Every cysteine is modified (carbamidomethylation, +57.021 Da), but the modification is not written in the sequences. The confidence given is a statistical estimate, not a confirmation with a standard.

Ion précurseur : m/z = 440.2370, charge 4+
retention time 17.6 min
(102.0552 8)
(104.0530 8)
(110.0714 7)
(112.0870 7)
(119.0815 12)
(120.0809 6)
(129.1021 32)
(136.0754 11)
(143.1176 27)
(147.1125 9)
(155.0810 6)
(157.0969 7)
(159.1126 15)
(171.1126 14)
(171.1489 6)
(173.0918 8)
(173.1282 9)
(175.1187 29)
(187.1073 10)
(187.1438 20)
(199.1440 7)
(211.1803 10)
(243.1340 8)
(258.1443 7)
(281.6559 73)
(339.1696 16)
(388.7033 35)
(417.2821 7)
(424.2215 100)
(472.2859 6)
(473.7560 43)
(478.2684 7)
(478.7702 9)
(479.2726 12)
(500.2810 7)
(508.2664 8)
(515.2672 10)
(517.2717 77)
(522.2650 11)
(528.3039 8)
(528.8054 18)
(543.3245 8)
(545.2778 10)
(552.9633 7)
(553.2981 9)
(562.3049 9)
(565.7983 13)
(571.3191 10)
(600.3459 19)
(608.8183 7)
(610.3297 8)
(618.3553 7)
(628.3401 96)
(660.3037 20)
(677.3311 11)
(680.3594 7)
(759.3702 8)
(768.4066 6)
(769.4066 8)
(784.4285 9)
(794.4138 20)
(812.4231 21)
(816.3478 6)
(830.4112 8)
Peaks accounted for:
175.1187 → y1 +R
562.3049 → y5
281.6559 → y5 2+
677.3311 → y6 +D
339.1696 → y6 2+
388.7033 → y7 2+ +V
424.2215 → y8 2+ +A
473.7560 → y9 2+ +V
517.2717 → y10 2+ +S
565.7983 → y11 2+ +P
515.2672 → y15 3+
552.9633 → y16 3+ +L
500.2810 → b4
571.3191 → b5 +A
628.3401 → b6 +G
812.4231 → b8 +PS
545.2778 → y5-NH3
660.3037 → y6-NH3
759.3702 → y7-NH3
830.4112 → y8-NH3
508.2664 → y10-H2O 2+
610.3297 → b6-H2O
794.4138 → b8-H2O
187.1438 → a2
472.2859 → a4
543.3245 → a5
600.3459 → a6
784.4285 → a8
143.1176 → int VA-CO
155.0810 → int GP
159.1126 → int SV-CO
171.1126 → int VA
187.1073 → int SV
258.1443 → int SVA
102.0552 → Imm-E
112.0870 → Imm-R-NH3
553.2981 → y16 3+ 13C
Proposed peptide: TLREAGPSVAVDSSGRR
Certainty: high, 99%
Modified residues: none | Calculated mass: 1756.9180 Da | Intensity explained: 76% | Bond coverage: 12 of 16 | Order not shown by the fragments: R3-E4, S13-R16

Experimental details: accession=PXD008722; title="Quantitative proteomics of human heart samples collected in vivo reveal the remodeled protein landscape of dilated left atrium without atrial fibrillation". The sample was prepared from Homo sapiens. Sample conditions: material: right atrium biopsy; clinical group: mitral valve regurgitation; fraction: 2. Peptides were produced with trypsin as the protease. How were the spectra acquired? On Q Exactive, using HCD.